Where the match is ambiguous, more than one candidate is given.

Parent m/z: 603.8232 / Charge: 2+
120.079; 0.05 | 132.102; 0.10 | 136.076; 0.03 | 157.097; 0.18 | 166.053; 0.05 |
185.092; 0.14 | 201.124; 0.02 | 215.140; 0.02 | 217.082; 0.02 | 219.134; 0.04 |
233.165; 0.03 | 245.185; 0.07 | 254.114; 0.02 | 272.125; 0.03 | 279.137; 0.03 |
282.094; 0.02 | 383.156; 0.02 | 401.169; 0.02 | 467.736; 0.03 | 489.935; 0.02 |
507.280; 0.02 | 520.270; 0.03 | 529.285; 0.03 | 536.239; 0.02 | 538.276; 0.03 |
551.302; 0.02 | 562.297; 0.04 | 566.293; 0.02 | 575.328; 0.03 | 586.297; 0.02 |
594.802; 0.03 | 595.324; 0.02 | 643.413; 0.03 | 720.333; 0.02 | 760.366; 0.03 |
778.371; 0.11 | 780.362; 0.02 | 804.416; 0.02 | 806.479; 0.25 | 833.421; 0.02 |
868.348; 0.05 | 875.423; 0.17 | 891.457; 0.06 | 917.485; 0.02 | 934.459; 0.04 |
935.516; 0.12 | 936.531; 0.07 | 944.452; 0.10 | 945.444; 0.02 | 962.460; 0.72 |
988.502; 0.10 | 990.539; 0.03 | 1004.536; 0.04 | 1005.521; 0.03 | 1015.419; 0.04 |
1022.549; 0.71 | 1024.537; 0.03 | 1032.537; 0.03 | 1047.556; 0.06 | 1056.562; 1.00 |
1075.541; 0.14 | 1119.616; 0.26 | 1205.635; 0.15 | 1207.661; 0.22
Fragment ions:
- y1, 132.102
- y2, 245.185
- y5, 643.413
- y6, 806.479
- y7, 935.516
- y8, 1022.549
- y9, 1119.616
- b2, 185.092
- b3, 272.125
- b4, 401.169
- b6, 720.333
- b7, 833.421
- b8, 962.460
- b9, 1075.541
- b9 2+, 538.276
- y8-H2O, 1004.536
- y8-NH3, 1005.521
- y9-H2O 2+, 551.302
- b3-H2O, 254.114
- b4-H2O, 383.156
- b8-H2O, 944.452
- b8-NH3, 945.444
- a2, 157.097
- a8, 934.459
- a9, 1047.556
- internal SE, 217.082
- internal EYRL, 562.297
- Imm-Y, 136.076
Likeliest peptide: SPSEYRLEIL
Confidence: 0.99
Monoisotopic mass: 1205.6292 Da; Precursor error: +2.2 ppm; Explained intensity: 55%; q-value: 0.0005; Protein: HAUS augmin-like complex subunit 7 (HAUS7, Q99871); Protein positions: 60-69; Taxon: Homo sapiens; Order not fixed by the main ion series: none

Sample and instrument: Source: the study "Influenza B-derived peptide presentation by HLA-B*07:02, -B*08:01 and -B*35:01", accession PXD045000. Species: Homo sapiens. Experimental condition: strain: C1R.B*07:02; material: B-lymphoblastoid cells; genotype: transfected with HLA-B*07:02; treatment: uninfected; extract: HLA class I peptides immunopurified with W6/32 antibody; fraction: pool 5. Digestion enzyme: none used. MS/MS acquired on Q Exactive.